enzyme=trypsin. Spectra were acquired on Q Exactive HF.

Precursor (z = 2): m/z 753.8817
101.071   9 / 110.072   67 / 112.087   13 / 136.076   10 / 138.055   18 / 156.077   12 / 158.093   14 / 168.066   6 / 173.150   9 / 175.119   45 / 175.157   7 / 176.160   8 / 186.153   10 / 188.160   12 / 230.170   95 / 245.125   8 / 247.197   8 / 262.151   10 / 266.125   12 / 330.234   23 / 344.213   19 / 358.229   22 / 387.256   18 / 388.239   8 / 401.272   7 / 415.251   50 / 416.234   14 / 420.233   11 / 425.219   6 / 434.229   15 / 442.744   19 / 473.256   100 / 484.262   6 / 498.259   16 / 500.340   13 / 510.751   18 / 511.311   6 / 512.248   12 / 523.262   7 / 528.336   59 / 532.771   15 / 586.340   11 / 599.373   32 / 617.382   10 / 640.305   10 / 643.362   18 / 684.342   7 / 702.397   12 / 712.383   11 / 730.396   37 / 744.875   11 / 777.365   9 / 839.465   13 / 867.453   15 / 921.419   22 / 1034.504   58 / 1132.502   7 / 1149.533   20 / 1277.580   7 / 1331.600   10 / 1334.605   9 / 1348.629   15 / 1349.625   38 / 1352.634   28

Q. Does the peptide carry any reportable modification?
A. Yes, specifically a TMT 6/10/11-plex tag on the N-terminus.

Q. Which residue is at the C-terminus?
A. Arginine (R)

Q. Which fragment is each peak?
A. b2 at 473.256; cleaved tag at 230.170; imm H at 110.072; y9 at 1034.504; y1 at 175.119; b5 at 730.396; a1 at 330.234; b1 at 358.229; y8 at 921.419; y10 at 1149.533; b4 at 643.362; b7(2+) at 498.259; b6 at 867.453; b8-H2O(2+) at 532.771; b6(2+) at 434.229; y1-NH3 at 158.093; imm R-NH3 at 112.087; internal HQ at 266.125; a5 at 702.397; y4 at 512.248; b3 at 586.340; b5-H2O at 712.383; prec-H2O(2+) at 744.875; y5 at 640.305; imm Y at 136.076; y2 at 262.151; imm Q at 101.071; y6 at 777.365; y2-NH3 at 245.125; y10-NH3 at 1132.502; y3 at 425.219

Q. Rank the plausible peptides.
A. (+229.16)-QDIGSHQSYSR
Confidence: near certain, 99%
Also possible: none

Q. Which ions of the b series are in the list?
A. b1, b2, b3, b4, b5, b6 and b7.

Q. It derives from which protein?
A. Hematopoietic progenitor cell antigen CD34 (Cd34, Q64314), residues 275 to 285.

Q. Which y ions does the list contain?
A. y1, y2, y3, y4, y5, y6, y8, y9 and y10.

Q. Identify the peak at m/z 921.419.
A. For m/z 921.419, the assignment is y8: the last 8 residues (GSHQSYSR), charge 1+.